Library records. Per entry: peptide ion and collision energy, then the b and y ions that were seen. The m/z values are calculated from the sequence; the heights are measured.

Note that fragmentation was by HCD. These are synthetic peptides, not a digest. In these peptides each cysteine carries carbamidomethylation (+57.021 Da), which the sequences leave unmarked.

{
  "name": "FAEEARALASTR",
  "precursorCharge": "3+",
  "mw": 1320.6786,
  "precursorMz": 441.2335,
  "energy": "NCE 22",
  "mz_values": [219.113,348.155,363.199,423.251,434.236,487.773,552.294,587.812],
  "intensity_values": [0.160,0.010,0.010,0.080,0.040,0.140,1.000,0.560],
  "assignment": ["b2","b3","y3","y8^2","y4","y9^2","y10^2","y11^2"]
}

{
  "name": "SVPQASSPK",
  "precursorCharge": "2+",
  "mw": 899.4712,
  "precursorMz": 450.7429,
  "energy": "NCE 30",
  "mz_values": [147.113,187.108,244.166,331.198,357.693,418.230,489.267,617.325,714.378],
  "intensity_values": [0.030,0.090,0.040,0.020,1.000,0.020,0.170,0.120,0.440],
  "assignment": ["y1","b2","y2","y3","y7^2","y4","y5","y6","y7"]
}

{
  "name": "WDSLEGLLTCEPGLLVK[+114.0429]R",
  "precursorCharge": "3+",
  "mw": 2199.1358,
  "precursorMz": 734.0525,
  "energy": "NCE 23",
  "mz_values": [175.119,302.114,389.146,417.257,448.787,502.230,513.309,516.325,593.324,629.409,631.272,643.848,688.294,700.390,742.493,756.932,785.443,799.515,801.378,849.964,896.568,906.506,914.462,950.022,1007.536,1015.509,1025.610,1175.540,1185.641,1304.583],
  "intensity_values": [0.080,0.370,0.160,0.110,0.830,0.080,0.030,0.240,0.160,0.240,0.210,0.450,0.030,0.490,0.060,0.100,0.800,0.070,0.270,0.540,0.800,0.240,0.170,1.000,0.310,0.060,0.110,0.030,0.070,0.170],
  "assignment": ["y1","b2","b3","y2","y7^2","b4","y8^2","y3","y9^2","y4","b5","y10^2","b6","y11^2","y5","y12^2","y13^2","y6","b7","y14^2","y7","y15^2","b8","y16^2","y17^2","b9","y8","b10","y9","b11"]
}

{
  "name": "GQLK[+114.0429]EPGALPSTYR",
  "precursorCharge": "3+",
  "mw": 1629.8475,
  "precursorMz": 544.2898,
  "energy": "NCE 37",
  "mz_values": [175.119,186.087,299.171,312.161,338.182,439.230,526.262,541.309,623.315,670.352,736.399,807.436,824.426,864.457,895.463,961.510,1008.547,1090.553],
  "intensity_values": [0.090,0.190,0.050,0.210,0.030,0.070,0.270,0.020,1.000,0.030,0.070,0.030,0.010,0.040,0.110,0.150,0.010,0.030],
  "assignment": ["y1","b2","b3","y5^2","y2","y3","y4","b4","y5","b5","y6","y7","b7","y8","b8","y9","b9","y10"]
}

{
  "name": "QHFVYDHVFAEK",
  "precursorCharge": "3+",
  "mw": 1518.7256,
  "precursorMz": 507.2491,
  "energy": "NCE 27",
  "mz_values": [147.113,266.125,276.155,297.168,347.193,365.698,413.193,423.211,464.209,494.261,504.743,512.262,513.743,554.277,587.277,593.329,622.796,627.811,675.325,687.317,696.341,730.388,790.352,845.415,927.411,1008.479,1107.547],
  "intensity_values": [0.460,0.150,0.140,0.020,0.180,0.520,0.050,0.140,0.110,0.950,0.870,0.030,0.050,0.470,0.030,0.550,0.040,1.000,0.020,0.100,0.100,0.150,0.050,0.130,0.010,0.260,0.020],
  "assignment": ["y1","b2","y2","y5^2","y3","y6^2","b3","y7^2","b7^2","y4","y8^2","b4","b8^2","y9^2","b9^2","y5","b10^2","y10^2","b5","b11^2","y11^2","y6","b6","y7","b7","y8","y9"]
}

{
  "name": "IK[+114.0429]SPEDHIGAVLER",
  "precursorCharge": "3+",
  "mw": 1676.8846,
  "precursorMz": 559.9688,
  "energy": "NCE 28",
  "mz_values": [175.119,304.162,356.229,417.246,443.261,447.761,461.225,505.275,516.314,517.767,546.278,569.796,581.796,587.351,618.323,631.330,644.373,661.839,669.357,687.872,757.457,782.908,784.384,894.516,921.442,1009.543,1235.638],
  "intensity_values": [0.050,0.010,0.110,0.040,0.080,0.070,0.450,0.080,0.040,0.120,0.050,0.020,0.030,0.060,0.280,0.020,0.750,1.000,0.020,0.010,0.200,0.240,0.100,0.030,0.070,0.020,0.020],
  "assignment": ["y1","y2","b2","y3","b3","y8^2","b7^2","y9^2","y4","b8^2","b9^2","y10^2","b10^2","y5","y11^2","b11^2","y6","y12^2","b5","b12^2","y7","y13^2","b6","y8","b7","y9","y11"]
}

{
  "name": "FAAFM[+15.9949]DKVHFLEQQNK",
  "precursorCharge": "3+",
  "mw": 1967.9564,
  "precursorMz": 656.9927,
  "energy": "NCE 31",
  "mz_values": [147.113,219.113,261.156,290.150,389.214,517.273,522.267,532.255,571.801,605.789,635.849,646.315,662.331,693.362,726.853,759.400,766.880,790.882,840.414,854.911,875.933,906.468,911.451,911.933,926.444,1043.527,1063.503,1142.595,1270.690,1385.717],
  "intensity_values": [0.200,1.000,0.250,0.320,0.080,0.170,0.190,0.080,0.030,0.060,0.160,0.310,0.040,0.190,0.060,0.380,0.340,0.060,0.420,0.030,0.630,0.450,0.250,0.200,0.090,0.340,0.060,0.130,0.040,0.040],
  "assignment": ["y1","b2","y2","b3","y3","y4","y8^2","b9^2","y9^2","b10^2","y10^2","y5","b11^2","y11^2","b12^2","y6","y12^2","b13^2","y13^2","b14^2","y14^2","y7","y15^2","b15^2","b8","y8","b9","y9","y10","y11"]
}

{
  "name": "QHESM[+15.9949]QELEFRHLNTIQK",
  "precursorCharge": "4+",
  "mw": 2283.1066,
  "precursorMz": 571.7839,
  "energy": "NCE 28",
  "mz_values": [147.113,266.125,275.171,315.121,358.719,379.150,388.255,427.248,443.672,466.933,482.199,489.303,505.299,552.634,578.833,603.346,629.235,630.656,643.354,673.670,699.896,757.293,764.418,828.447,886.336],
  "intensity_values": [0.100,0.030,0.040,0.100,0.010,0.020,0.020,0.020,0.070,0.130,0.020,0.070,0.020,0.050,0.280,0.120,0.080,0.050,0.630,0.060,1.000,0.040,0.380,0.120,0.020],
  "assignment": ["y1","b2","y2","b5^2","y6^2","b6^2","y3","y7^2","b7^2","y11^3","b4","y4","y8^2","y13^3","y9^2","y5","b5","y15^3","y10^2","y16^3","y11^2","b6","y12^2","y13^2","b7"]
}

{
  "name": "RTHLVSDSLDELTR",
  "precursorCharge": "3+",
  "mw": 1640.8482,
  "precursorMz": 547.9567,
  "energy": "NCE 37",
  "mz_values": [175.119,198.111,254.653,258.156,276.167,304.187,347.703,389.251,395.215,405.217,448.733,508.299,518.293,607.367,633.320,746.404,809.426,833.436,896.458,948.463,1035.495,1134.564],
  "intensity_values": [0.150,0.090,0.260,0.020,0.080,0.120,0.060,0.170,1.000,0.180,0.070,0.490,0.410,0.130,0.520,0.160,0.160,0.310,0.090,0.150,0.470,0.050],
  "assignment": ["y1","b3^2","b4^2","b2","y2","b5^2","b6^2","y3","b3","b7^2","b8^2","b4","y4","b5","y5","y6","b7","y7","b8","y8","y9","y10"]
}

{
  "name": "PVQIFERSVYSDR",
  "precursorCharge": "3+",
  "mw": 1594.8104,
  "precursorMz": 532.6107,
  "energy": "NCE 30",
  "mz_values": [175.119,197.128,325.187,441.725,506.246,540.241,579.781,636.323,700.352,726.342,749.886],
  "intensity_values": [0.070,0.100,0.070,0.030,0.030,0.030,0.140,0.270,1.000,0.020,0.430],
  "assignment": ["y1","b2","b3","y7^2","y8^2","y4","y9^2","y10^2","y11^2","y6","y12^2"]
}

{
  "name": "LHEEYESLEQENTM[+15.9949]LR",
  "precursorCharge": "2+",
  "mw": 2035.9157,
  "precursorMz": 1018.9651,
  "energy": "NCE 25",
  "mz_values": [175.119,251.150,380.193,509.235,650.329,672.299,779.372,801.341,888.373,907.430,962.423,1001.457,1036.473,1130.500,1149.557,1236.589,1365.631,1528.695,1657.737,1786.780],
  "intensity_values": [0.111,1.000,0.444,0.444,0.222,0.333,0.222,0.556,0.222,0.333,0.333,0.444,0.444,0.222,0.222,0.444,0.222,0.222,0.222,0.333],
  "assignment": ["y1","b2","b3","b4","y5","b5","y6","b6","b7","y7","y15^2","b8","y8","b9","y9","y10","y11","y12","y13","y14"]
}

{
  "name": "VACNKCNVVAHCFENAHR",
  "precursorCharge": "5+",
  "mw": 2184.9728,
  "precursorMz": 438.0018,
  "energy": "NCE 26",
  "mz_values": [156.593,171.113,175.119,192.111,249.133,312.178,357.491,381.170,383.215,387.188,414.193,424.181,447.216,467.203,473.715,485.230,497.258,535.733,538.573,571.251,581.272,619.286,620.786,626.300,627.298,670.320,672.630,727.341,773.369,807.357,847.355,933.400,946.423,1070.458,1141.496],
  "intensity_values": [0.020,0.250,0.200,0.060,0.060,0.240,0.090,0.060,0.170,0.060,0.140,0.120,0.070,0.210,0.020,0.020,0.320,0.590,0.020,0.700,0.120,0.390,1.000,0.200,0.050,0.170,0.210,0.100,0.230,0.130,0.100,0.340,0.050,0.020,0.020],
  "assignment": ["y2^2","b2","y1","y3^2","y4^2","y2","y8^3","y9^3","y3","y6^2","y10^3","b7^2","y11^3","y7^2","b8^2","y12^3","y4","y8^2","y13^3","y9^2","y14^3","y15^3","y10^2","y5","b11^2","y11^2","y16^3","y12^2","y6","y13^2","b7","y7","b8","y8","y9"]
}

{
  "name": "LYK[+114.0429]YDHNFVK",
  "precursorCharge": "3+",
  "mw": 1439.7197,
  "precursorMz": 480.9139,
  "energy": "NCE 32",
  "mz_values": [147.113,246.181,277.155,322.679,380.193,393.250,461.725,467.725,507.293,519.293,524.746,582.793,644.352,664.325,759.378,922.442,934.442,1195.553],
  "intensity_values": [0.760,0.350,0.180,0.110,0.060,0.140,0.200,0.070,0.330,0.100,0.090,0.750,0.440,0.600,0.450,1.000,0.030,0.020],
  "assignment": ["y1","y2","b2","y5^2","y6^2","y3","y7^2","b6^2","y4","b3","b7^2","y8^2","y5","y9^2","y6","y7","b6","b8"]
}